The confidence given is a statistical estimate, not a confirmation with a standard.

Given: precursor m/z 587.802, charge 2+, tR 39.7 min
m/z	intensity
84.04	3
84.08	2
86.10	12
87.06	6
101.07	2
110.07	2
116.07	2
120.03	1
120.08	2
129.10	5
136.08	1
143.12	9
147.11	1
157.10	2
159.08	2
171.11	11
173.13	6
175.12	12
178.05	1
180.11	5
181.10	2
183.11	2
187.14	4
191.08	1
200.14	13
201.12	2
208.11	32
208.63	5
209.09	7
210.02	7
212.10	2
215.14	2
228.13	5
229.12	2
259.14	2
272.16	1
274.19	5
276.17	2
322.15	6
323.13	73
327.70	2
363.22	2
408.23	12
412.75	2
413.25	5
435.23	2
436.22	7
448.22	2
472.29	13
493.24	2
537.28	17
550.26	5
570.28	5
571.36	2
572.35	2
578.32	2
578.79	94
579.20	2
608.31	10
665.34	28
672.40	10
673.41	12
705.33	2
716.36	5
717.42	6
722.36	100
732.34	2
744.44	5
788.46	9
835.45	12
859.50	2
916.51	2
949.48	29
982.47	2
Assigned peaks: 84.04 = immonium Q-NH3 | 86.10 = immonium L/I | 87.06 = immonium N | 101.07 = a1 | 120.08 = immonium F | 143.12 = int LG-CO | 171.11 = int LG | 175.12 = y1 | 200.14 = int NL-CO | 208.11 = b2-H2O | 209.09 = b2-NH3 | 212.10 = int PN | 228.13 = int NL | 259.14 = y2-NH3 | 276.17 = y2 | 322.15 = b3-H2O | 323.13 = b3-NH3 | 435.23 = b4-H2O | 436.22 = b4-NH3 | 493.24 = b5-NH3 | 537.28 = y5 | 550.26 = b6-NH3 | 578.79 = precursor-H2O++ | 608.31 = y6 | 665.34 = y7 | 705.33 = y8-NH3 | 722.36 = y8 | 835.45 = y9 | 949.48 = y10 | 982.47 = b11-H2O
Sequence: QPNLGGAGGFTR, probability 99%
Mods: none
Formula: C50H79N17O16
Calculated mass: 1173.5891 Da
Share of listed intensity explained: 75%
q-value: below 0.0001
Source protein: Glycosyl transferase (RAM_01175, A0A9R0U5N7)
Residues: 245-256
Residues the ladder does not order: Q1-P2, G8-F10

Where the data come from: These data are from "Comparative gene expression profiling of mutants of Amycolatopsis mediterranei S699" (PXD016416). Material from Amycolatopsis mediterranei S699 was analysed. Recorded for this sample: material: cells. Digestion: trypsin. The mass spectrometer was Q Exactive.